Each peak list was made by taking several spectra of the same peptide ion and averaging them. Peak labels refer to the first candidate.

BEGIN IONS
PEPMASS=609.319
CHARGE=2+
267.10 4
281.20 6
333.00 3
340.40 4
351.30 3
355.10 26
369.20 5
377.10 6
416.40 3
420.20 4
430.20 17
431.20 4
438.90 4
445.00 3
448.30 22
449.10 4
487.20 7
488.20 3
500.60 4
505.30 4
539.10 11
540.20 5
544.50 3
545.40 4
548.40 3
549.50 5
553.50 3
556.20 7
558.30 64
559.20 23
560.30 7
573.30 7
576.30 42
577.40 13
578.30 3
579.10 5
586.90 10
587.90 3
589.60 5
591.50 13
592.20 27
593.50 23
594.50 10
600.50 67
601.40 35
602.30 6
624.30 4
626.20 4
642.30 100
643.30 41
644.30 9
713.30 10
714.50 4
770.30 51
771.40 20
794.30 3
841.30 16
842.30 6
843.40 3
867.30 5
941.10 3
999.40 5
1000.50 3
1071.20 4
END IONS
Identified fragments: y(3) +GFK 351.30 | y(5) +PP 545.40 | y(6) +P 642.30 | y(7) +A 713.30 | y(9) +AG 841.30 | y(11) +GT 999.40 | b(4) 377.10 | b(6) +AG 505.30 | b(7) +A 576.30 | b(10) +PPP 867.30 | b(6)-H2O 487.20 | b(7)-H2O 558.30 | a(5) 420.20 | b(5)-H2O or y(4)-H2O 430.20 | y(4) or b(5) 448.30 | y(8) or b(9) 770.30 | parent-H2O²⁺ 600.50 | b(7)-H2O 13C 559.20 | b(7) 13C 577.40 | y(6) 13C 643.30 | y(9) 13C 842.30 | y(11) 13C 1000.50
Best hit: FAGTAGAPPPGFK, 99%
Formula: C58H84N14O15
Bonds covered: 6 of 12
From protein: Store-operated calcium entry-associated regulatory factor (Saraf, Q6AYN2)
Protein positions: 212-224
Taxon: Rattus norvegicus
Residues whose order the peaks leave open: F1-A2, G3-T4, A5-G6, G11-K13

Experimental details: The sample was prepared from Rattus norvegicus. Fragmentation | CID. Low-resolution MS/MS; allow 0.5 m/z on fragment masses.